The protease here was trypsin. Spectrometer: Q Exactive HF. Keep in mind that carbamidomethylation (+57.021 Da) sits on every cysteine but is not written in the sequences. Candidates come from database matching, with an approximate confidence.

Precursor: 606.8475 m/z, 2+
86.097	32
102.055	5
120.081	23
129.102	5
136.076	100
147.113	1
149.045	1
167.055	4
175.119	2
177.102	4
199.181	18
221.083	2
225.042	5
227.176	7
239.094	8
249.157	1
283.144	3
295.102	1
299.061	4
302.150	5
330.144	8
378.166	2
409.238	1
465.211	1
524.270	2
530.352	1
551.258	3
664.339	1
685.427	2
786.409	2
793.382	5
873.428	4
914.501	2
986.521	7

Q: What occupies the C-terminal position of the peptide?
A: It is lysine (K).

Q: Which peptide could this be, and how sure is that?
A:
- IILSYVDYVK [0.99]

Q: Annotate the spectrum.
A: 136.076 -> immonium Y | 86.097 -> immonium L/I | 199.181 -> a2 | 986.521 -> y8 | 227.176 -> b2 | 129.102 -> y1-H2O | 873.428 -> y7 | 786.409 -> y6 | 524.270 -> y4 | 378.166 -> int YVD | 409.238 -> y3 | 147.113 -> y1

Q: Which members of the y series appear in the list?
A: y1, y3, y4, y6, y7 and y8.

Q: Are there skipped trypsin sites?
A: Missed cleavages: none.

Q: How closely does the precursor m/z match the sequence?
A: A theoretical m/z of 606.8474 puts the error at +0.2 ppm.